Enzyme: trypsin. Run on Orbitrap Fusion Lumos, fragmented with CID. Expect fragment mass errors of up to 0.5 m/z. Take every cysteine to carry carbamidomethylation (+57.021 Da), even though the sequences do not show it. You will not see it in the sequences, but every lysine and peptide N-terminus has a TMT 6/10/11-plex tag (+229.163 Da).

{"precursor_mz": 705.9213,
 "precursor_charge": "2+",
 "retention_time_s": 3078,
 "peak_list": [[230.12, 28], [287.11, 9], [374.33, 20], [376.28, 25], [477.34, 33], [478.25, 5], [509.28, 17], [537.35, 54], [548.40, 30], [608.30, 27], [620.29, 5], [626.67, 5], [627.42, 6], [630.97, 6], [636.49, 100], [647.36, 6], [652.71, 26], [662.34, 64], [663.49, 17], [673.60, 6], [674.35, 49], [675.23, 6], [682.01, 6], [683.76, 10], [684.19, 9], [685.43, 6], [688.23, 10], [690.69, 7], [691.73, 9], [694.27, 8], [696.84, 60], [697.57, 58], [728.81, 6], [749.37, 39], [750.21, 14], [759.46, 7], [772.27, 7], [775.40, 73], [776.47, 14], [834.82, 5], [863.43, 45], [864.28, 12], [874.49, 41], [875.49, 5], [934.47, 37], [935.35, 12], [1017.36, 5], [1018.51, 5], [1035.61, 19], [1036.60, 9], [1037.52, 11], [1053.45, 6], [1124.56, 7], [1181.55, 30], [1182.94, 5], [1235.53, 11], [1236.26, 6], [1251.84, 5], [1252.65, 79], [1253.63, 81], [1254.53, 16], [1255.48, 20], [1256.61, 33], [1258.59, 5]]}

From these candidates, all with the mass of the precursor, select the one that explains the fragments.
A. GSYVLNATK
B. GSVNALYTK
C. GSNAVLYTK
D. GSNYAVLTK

A: GSYVLNATK. Matched fragment ions of the b and y series: 16 for A, 8 for B, 8 for C and 8 for D.

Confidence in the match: very high, 99%
Identified fragments: 287.11 is b1, 374.33 is b2, 376.28 is y1, 477.34 is y2, 478.25 is y2+i, 509.28 is a3, 537.35 is b3, 548.40 is y3, 608.30 is a4, 636.49 is b4, 662.34 is y4, 663.49 is y4+i, 696.84 is prec-H2O^2, 749.37 is b5, 750.21 is b5+i, 775.40 is y5, 776.47 is y5+i, 863.43 is b6, 864.28 is b6+i, 874.49 is y6, 875.49 is y6+i, 934.47 is b7, 935.35 is b7+i, 1018.51 is b8-NH3, 1035.61 is b8, 1036.60 is b8+i, 1037.52 is y7, 1124.56 is y8